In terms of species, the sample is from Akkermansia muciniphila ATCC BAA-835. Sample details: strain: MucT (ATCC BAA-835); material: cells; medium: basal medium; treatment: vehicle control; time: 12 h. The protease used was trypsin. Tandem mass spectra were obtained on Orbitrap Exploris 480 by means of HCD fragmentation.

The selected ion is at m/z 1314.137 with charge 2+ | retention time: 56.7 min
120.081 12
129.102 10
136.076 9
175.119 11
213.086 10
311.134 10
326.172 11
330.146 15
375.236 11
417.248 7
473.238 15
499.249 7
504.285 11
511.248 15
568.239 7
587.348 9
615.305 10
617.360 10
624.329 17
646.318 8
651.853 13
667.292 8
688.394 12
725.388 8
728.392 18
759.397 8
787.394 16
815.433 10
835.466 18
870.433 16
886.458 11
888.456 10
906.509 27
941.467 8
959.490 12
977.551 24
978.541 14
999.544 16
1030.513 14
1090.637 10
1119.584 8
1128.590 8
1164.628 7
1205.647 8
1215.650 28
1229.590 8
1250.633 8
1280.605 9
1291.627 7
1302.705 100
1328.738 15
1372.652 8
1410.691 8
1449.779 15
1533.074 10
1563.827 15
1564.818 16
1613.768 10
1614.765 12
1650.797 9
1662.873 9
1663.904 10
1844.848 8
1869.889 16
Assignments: 175.119 -> y1 +R, 417.248 -> y3 +LE, 587.348 -> y5 +GI, 1164.628 -> y10, 1410.691 -> y12 +MD, 646.318 -> b7, 759.397 -> b8 +L, 120.081 -> F immonium
Candidate sequences:
* FGAEAGLLGAGAMAMDEFMGLGILER	0.90
Modifications: none
Molecular formula: C115H183N29O35S3
Calculated mass: 2626.2594 Da
Matched intensity: 8%
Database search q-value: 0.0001
Source protein: ROK family protein (Amuc_1094, B2UR35)
Protein positions: 296-321
Precursor neutral mass: 2626.259 Da